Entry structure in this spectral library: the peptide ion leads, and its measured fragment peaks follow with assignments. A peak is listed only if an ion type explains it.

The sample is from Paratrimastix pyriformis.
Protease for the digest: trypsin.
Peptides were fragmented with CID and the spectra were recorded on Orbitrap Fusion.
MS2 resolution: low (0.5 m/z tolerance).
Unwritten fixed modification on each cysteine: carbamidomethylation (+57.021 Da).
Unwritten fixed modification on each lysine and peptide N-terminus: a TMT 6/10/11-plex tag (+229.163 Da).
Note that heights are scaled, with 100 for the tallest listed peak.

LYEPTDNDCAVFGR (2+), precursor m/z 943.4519
315.3 / 9 a_1, 343.3 / 24 b_1,
379.3 / 5 y_3, 506.4 / 26 b_2,
607.4 / 16 a_3, 635.3 / 77 b_3,
709.3 / 100 y_6, 833.5 / 5 b_5,
921.4 / 27 y_8-NH3, 922.5 / 6 y_8-NH3 M+1,
934.7 / 38 precursor-H2O^2, 948.6 / 13 b_6,
1053.6 / 5 y_9, 1154.6 / 4 y_10,
1177.7 / 53 b_8, 1233.7 / 4 y_11-H2O,
1251.7 / 99 y_11, 1252.7 / 13 y_11 M+1,
1362.8 / 8 y_12-H2O, 1380.8 / 20 y_12,
1382.0 / 5 y_12 M+1, 1409.0 / 8 b_10,
1507.9 / 15 b_11, 1543.8 / 38 y_13,
1544.8 / 7 y_13 M+1
How sure: very strong, 99%

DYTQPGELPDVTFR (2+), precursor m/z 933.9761
345.3 / 16 b_1, 480.4 / 7 a_2,
508.2 / 11 b_2, 522.3 / 43 y_4,
591.4 / 10 b_3-H2O, 609.3 / 17 b_3,
709.4 / 12 a_4, 719.2 / 7 b_4-H2O,
734.2 / 13 y_6, 737.4 / 68 b_4,
847.5 / 33 y_7, 874.6 / 8 b_6-NH3,
925.2 / 22 precursor-H2O^2, 976.3 / 8 y_8,
1020.6 / 33 b_7, 1033.6 / 8 y_9,
1130.6 / 100 y_10, 1131.5 / 8 y_10 M+1,
1133.7 / 34 b_8, 1241.7 / 9 y_11-NH3,
1345.8 / 49 b_10, 1346.6 / 11 b_10 M+1,
1359.9 / 24 y_12, 1522.9 / 19 y_13
How sure: very strong, 99%

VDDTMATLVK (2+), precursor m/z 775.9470
329.2 / 22 b_1, 376.3 / 66 y_1,
377.3 / 17 y_1 M+1, 475.5 / 37 y_2,
559.3 / 100 b_3, 560.3 / 50 b_3 M+1,
760.7 / 22 y_5, 767.4 / 90 precursor-H2O^2,
862.5 / 21 b_6, 992.7 / 59 y_7,
1076.6 / 17 b_8
How sure: very strong, 99%

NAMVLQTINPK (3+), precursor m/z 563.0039
237.3 / 4 y_2^2, 294.4 / 5 y_3^2,
376.4 / 4 y_1, 379.9 / 4 b_5^2,
401.4 / 3 y_5^2, 473.3 / 36 y_2,
474.3 / 8 y_2 M+1, 485.5 / 16 b_7-H2O^2,
494.2 / 12 b_7^2, 528.2 / 3 b_3-H2O,
542.1 / 100 b_8-H2O^2, 546.4 / 4 b_3,
557.3 / 8 precursor-H2O^3, 587.4 / 42 y_3,
588.4 / 13 y_3 M+1, 608.0 / 9 b_9^2,
645.3 / 7 b_4, 700.4 / 4 y_4,
758.4 / 5 b_5, 801.5 / 2 y_5,
886.6 / 5 b_6, 969.6 / 4 b_7-H2O,
970.6 / 2 b_7-H2O M+1, 987.6 / 3 b_7
How sure: very strong, 99%

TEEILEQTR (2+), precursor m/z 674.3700
259.2 / 8 y_2-NH3, 303.3 / 7 a_1,
331.2 / 14 b_1, 386.3 / 8 y_3-H2O,
404.3 / 47 y_3, 432.3 / 7 a_2,
460.3 / 36 b_2, 533.2 / 14 y_4,
561.3 / 13 a_3, 589.2 / 65 b_3,
646.3 / 21 y_5, 665.5 / 91 precursor-H2O^2,
702.4 / 63 b_4, 759.5 / 49 y_6,
815.4 / 72 b_5, 888.5 / 43 y_7,
916.6 / 8 a_6, 944.6 / 100 b_6,
999.6 / 5 y_8-H2O, 1017.7 / 38 y_8,
1072.6 / 27 b_7, 1155.6 / 8 b_8-H2O,
1173.7 / 17 b_8
How sure: very strong, 99%